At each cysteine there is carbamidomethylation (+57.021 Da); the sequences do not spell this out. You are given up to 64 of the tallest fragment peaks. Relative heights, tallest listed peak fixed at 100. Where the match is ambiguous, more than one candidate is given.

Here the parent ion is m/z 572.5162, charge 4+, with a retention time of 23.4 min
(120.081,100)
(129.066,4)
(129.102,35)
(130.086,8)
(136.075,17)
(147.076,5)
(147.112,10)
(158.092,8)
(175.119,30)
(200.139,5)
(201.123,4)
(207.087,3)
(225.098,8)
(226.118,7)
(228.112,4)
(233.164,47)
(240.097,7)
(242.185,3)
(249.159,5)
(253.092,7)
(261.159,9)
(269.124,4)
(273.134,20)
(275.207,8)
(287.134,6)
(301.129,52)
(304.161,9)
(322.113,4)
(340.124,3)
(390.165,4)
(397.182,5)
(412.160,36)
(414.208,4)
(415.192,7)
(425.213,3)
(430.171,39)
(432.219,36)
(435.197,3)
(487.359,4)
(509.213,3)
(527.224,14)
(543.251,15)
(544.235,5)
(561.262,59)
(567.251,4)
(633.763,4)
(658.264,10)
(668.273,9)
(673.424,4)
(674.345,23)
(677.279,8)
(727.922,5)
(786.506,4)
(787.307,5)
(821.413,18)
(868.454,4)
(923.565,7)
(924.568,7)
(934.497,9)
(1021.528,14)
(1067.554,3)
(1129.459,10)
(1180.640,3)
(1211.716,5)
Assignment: HYEPMENLDHSIFIEQER (prob. 0.99)
Modifications: none
Calculated monoisotopic mass: 2286.0375 Da
Mass error: -0.8 ppm
Explained intensity: 80%
Cleavages seen: 15 of 17
Organism: Kuenenia stuttgartiensis
Order not shown by the fragments: H1-Y2, N7-L8
Fragment annotation: 175.119 -> y1 +R, 304.161 -> y2 +E, 432.219 -> y3 +Q, 561.262 -> y4 +E, 674.345 -> y5 +I, 821.413 -> y6 +F, 934.497 -> y7 +I, 1021.528 -> y8 +S, 425.213 -> y10+++ +DH, 301.129 -> b2 +HY, 430.171 -> b3 +E, 527.224 -> b4 +P, 658.264 -> b5 +M, 787.307 -> b6 +E, 1129.459 -> b9 +NLD, 633.763 -> b10++ +H, 677.279 -> b11++ +S, 158.092 -> y1-NH3, 287.134 -> y2-NH3, 414.208 -> y3-H2O, 415.192 -> y3-NH3, 543.251 -> y4-H2O, 544.235 -> y4-NH3, 412.160 -> b3-H2O, 509.213 -> b4-H2O, 668.273 -> b11-H2O++, 273.134 -> a2, 201.123 -> internal SI, 207.087 -> internal HS-H2O, 225.098 -> internal HS, 233.164 -> internal IF-CO, 253.092 -> internal DH, 261.159 -> internal IF, 322.113 -> internal DHS-H2O, 340.124 -> internal DHS, 390.165 -> internal YEP, 120.081 -> imm F, 136.075 -> imm Y

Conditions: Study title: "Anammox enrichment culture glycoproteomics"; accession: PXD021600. The study covers Candidatus Kuenenia stuttgartensis and Candidatus Brocadia sapporoensis. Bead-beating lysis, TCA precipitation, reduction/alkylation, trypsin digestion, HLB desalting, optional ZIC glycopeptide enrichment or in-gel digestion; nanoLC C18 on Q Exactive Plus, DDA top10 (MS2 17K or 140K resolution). Sample details: material: enrichment culture biomass. The peptides come from proteins digested with trypsin. Fragmented using HCD.